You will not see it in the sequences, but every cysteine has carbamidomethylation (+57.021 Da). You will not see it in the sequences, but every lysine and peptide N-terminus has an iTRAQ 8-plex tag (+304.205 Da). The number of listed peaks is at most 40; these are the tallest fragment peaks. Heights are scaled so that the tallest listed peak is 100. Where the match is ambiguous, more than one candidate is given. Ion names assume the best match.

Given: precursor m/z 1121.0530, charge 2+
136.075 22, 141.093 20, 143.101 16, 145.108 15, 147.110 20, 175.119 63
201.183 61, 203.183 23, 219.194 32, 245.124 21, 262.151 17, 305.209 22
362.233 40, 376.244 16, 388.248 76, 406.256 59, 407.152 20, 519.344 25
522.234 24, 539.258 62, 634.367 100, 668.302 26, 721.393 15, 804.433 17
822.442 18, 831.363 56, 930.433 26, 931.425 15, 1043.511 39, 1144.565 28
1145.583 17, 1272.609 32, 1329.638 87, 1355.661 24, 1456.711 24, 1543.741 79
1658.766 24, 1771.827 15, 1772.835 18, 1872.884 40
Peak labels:
Y immonium: 136.075
y1: 175.119
y2-NH3: 245.124
y2: 262.151
b1: 406.256
b2: 519.344
y4-NH3: 522.234
y4: 539.258
b3: 634.367
y5: 668.302
b4: 721.393
b5-H2O: 804.433
b5: 822.442
y6: 831.363
y7: 930.433
y8: 1043.511
y9: 1144.565
y10: 1272.609
y11-CH4SO: 1355.661
y12-CH4SO: 1456.711
y13-CH4SO: 1543.741
y14-CH4SO: 1658.766
Sequence: TLDSTM(ox)QTLVYENYSR (0.99)
Modifications: oxidation on M6; Molecular formula: C89[13C]7H153N24[15N]O34S; Calculated monoisotopic mass: 2240.0938 Da; Explained intensity: 59%; Species: Phaeodactylum tricornutum; Neutral mass: 2240.091 Da

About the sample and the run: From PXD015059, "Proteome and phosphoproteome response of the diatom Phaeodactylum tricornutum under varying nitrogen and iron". Biological source: Phaeodactylum tricornutum. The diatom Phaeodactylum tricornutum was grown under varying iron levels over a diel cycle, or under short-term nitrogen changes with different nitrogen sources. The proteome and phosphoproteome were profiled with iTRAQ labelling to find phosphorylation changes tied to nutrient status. The protein sample was treated with trypsin for digestion. Instrument = LTQ Orbitrap Velos.